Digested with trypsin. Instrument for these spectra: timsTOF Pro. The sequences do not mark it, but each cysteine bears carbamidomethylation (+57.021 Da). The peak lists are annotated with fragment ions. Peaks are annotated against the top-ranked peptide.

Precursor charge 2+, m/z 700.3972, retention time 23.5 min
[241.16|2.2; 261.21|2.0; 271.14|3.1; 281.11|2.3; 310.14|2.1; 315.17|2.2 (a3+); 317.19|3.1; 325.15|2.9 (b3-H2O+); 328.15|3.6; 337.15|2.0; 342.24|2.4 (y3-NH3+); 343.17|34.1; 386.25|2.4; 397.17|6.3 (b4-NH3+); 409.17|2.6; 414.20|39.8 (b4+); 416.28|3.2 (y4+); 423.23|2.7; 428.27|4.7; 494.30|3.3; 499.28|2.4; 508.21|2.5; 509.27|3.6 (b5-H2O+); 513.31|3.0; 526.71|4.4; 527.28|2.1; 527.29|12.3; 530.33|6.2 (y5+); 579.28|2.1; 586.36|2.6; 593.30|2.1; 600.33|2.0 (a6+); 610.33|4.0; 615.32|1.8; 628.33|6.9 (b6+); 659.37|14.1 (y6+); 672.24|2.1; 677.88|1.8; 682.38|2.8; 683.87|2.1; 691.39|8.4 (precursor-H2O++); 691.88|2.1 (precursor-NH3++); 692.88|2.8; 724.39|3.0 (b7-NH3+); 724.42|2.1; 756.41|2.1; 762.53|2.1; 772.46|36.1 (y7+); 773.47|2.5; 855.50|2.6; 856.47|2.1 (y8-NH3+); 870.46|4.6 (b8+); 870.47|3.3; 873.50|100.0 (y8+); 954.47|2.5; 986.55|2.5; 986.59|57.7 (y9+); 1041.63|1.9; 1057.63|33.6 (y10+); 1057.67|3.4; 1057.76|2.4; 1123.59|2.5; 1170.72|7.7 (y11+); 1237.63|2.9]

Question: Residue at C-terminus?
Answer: Lysine (K)

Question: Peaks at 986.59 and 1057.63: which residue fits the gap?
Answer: For a gap of 71.04, the match is alanine (A), with residue mass 71.04.

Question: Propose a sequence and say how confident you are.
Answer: NDLAITLENGVLK (secure, 99%)

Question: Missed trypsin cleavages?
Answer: No missed cleavages.

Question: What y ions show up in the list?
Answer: y4, y5, y6, y7, y8, y9, y10 and y11.

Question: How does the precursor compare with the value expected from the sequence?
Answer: Calculation gives m/z 700.3932, hence an error of +5.7 ppm.